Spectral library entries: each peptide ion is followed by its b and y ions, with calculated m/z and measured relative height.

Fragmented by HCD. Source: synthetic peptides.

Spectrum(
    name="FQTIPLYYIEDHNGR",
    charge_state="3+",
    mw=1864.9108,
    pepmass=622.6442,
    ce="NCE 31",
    ions=[(175.119,7,"y1"),(232.140,6,"y2"),(242.125,3,"y4 2+"),(276.134,63,"b2"),(299.638,2,"y5 2+"),(346.183,13,"y3"),(377.182,21,"b3"),(420.702,7,"y7 2+"),(483.242,36,"y4"),(490.266,1,"b4"),(502.233,8,"y8 2+"),(583.765,27,"y9 2+"),(598.269,21,"y5"),(640.307,12,"y10 2+"),(688.833,100,"y11 2+"),(700.403,1,"b6"),(727.312,45,"y6"),(745.375,5,"y12 2+"),(840.396,37,"y7"),(859.928,1,"y14 2+"),(863.466,1,"b7"),(1003.459,42,"y8"),(1166.522,38,"y9"),(1268.656,1,"b10"),(1279.607,7,"y10"),(1376.659,18,"y11"),(1489.743,1,"y12")]
)

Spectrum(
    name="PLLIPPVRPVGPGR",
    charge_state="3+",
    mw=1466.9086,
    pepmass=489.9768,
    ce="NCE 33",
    ions=[(175.119,9,"y1"),(211.144,34,"b2"),(324.228,21,"b3"),(467.783,5,"y9 2+"),(516.309,100,"y10 2+"),(572.851,24,"y11 2+"),(582.336,6,"y6"),(629.393,49,"y12 2+"),(685.935,25,"y13 2+"),(1031.611,3,"y10")]
)

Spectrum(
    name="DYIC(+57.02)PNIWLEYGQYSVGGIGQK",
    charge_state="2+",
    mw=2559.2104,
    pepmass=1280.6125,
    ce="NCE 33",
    ions=[(147.113,14,"y1"),(275.171,6,"y2"),(279.098,99,"b2"),(332.193,50,"y3"),(392.182,38,"b3"),(445.277,15,"y4"),(502.298,24,"y5"),(552.212,10,"b4"),(559.320,100,"y6"),(658.388,29,"y7"),(745.420,47,"y8"),(763.308,7,"b6"),(876.392,9,"b7"),(908.484,30,"y9"),(1036.542,6,"y10"),(1062.471,6,"b8"),(1093.564,51,"y11"),(1141.567,5,"y20 2+"),(1256.627,42,"y12"),(1385.670,37,"y13"),(1498.754,27,"y14"),(1684.833,33,"y15")]
)

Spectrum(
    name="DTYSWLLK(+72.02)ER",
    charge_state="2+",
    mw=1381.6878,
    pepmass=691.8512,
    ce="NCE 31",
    ions=[(175.119,47,"y1"),(217.082,41,"b2"),(304.162,34,"y2"),(380.145,16,"b3"),(458.766,5,"y6 2+"),(467.177,27,"b4"),(504.278,64,"y3"),(617.362,100,"y4"),(653.257,4,"b5"),(730.446,93,"y5"),(766.341,15,"b6"),(879.425,3,"b7"),(916.525,81,"y6"),(1003.557,83,"y7"),(1079.541,4,"b8"),(1166.620,25,"y8")]
)

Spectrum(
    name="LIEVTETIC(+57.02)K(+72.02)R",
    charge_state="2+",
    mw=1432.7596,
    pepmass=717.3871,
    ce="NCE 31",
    ions=[(175.119,34,"y1"),(227.175,100,"b2"),(356.218,77,"b3"),(375.235,12,"y2"),(455.286,7,"b4"),(535.266,1,"y3"),(556.334,5,"b5"),(660.845,1,"y10 2+"),(786.424,5,"b7"),(979.488,1,"y7"),(1207.599,6,"y9")]
)

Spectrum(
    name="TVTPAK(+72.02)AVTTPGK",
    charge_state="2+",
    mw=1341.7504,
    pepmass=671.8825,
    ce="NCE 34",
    ions=[(147.113,12,"y1"),(201.123,97,"b2"),(204.134,8,"y2"),(301.187,79,"y3"),(302.171,27,"b3"),(402.235,18,"y4"),(437.256,4,"y8 2+"),(470.261,12,"b5"),(471.269,2,"b9 2+"),(472.774,2,"y9 2+"),(503.282,23,"y5"),(521.301,100,"y10 2+"),(521.793,53,"b10 2+"),(571.824,45,"y11 2+"),(602.351,16,"y6"),(670.377,2,"b6"),(673.388,39,"y7"),(741.414,14,"b7"),(873.504,26,"y8"),(944.541,26,"y9"),(1041.594,93,"y10"),(1042.578,49,"b10"),(1142.642,37,"y11")]
)

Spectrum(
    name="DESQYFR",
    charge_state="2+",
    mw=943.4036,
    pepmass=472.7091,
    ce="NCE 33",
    ions=[(175.119,41,"y1"),(245.077,29,"b2"),(322.187,23,"y2"),(332.109,2,"b3"),(485.251,42,"y3"),(613.309,22,"y4"),(700.341,100,"y5"),(829.384,2,"y6")]
)

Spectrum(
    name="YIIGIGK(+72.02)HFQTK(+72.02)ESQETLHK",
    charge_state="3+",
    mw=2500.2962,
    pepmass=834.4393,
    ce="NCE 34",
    ions=[(147.113,17,"y1"),(277.155,100,"b2"),(284.172,48,"y2"),(397.256,10,"y3"),(447.260,16,"b4"),(498.303,15,"y4"),(627.346,12,"y5"),(755.405,6,"y6"),(817.482,16,"b7"),(842.437,35,"y7"),(842.918,33,"y13 2+"),(942.976,4,"y14 2+"),(971.479,68,"y8"),(971.487,68,"y15 2+"),(1028.029,13,"y16 2+"),(1056.540,80,"y17 2+"),(1113.082,83,"y18 2+"),(1171.595,15,"y9"),(1272.643,31,"y10"),(1400.702,15,"y11"),(1547.770,34,"y12"),(1684.829,11,"y13")]
)

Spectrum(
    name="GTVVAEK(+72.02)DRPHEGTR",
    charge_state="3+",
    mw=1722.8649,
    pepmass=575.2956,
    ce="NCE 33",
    ions=[(159.076,5,"b2"),(175.119,3,"y1"),(258.145,7,"b3"),(276.167,1,"y2"),(333.188,6,"y3"),(348.675,1,"y6 2+"),(357.213,2,"b4"),(426.725,15,"y7 2+"),(428.250,1,"b5"),(462.231,1,"y4"),(484.239,4,"y8 2+"),(584.297,13,"y9 2+"),(599.290,1,"y5"),(648.818,27,"y10 2+"),(684.337,100,"y11 2+"),(696.342,6,"y6"),(696.349,6,"b12 2+"),(724.860,2,"b13 2+"),(733.871,81,"y12 2+"),(775.384,1,"b14 2+"),(783.405,23,"y13 2+"),(852.443,1,"y7"),(1028.537,1,"b9"),(1391.691,1,"b12")]
)